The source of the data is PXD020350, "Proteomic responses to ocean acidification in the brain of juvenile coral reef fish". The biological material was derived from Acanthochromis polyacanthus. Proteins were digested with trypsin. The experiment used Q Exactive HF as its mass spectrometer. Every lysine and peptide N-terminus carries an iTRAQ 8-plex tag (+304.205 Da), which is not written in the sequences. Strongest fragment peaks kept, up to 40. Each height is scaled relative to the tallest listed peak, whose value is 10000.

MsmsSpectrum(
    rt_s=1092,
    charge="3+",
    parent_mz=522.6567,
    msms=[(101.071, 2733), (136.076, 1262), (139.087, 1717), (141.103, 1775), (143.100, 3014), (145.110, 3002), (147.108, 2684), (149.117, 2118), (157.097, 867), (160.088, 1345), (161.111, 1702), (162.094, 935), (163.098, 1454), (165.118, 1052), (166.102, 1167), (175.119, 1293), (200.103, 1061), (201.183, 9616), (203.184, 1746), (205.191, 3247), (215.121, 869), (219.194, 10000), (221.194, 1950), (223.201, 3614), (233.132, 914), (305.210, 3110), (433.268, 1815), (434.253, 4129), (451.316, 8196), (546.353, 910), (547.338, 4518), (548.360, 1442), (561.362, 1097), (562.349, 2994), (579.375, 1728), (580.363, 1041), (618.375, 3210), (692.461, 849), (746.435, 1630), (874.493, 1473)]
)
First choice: ELAQQIQK (prob. 90%)
PTMs: only the fixed ones
Formula: C55[13C]14H120N18[15N]2O20
Share of listed intensity explained: 36%
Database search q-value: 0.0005
Precursor neutral mass: 1564.948 Da
Assignments: 101.07 = imm. Q | 305.21 = intact tag | 434.25 = b1+ | 451.32 = y1+ | 547.34 = b2+ | 561.36 = y2-H2O+ | 562.35 = y2-NH3+ | 579.38 = y2+ | 618.38 = b3+ | 692.46 = y3+ | 746.44 = b4+ | 874.49 = b5+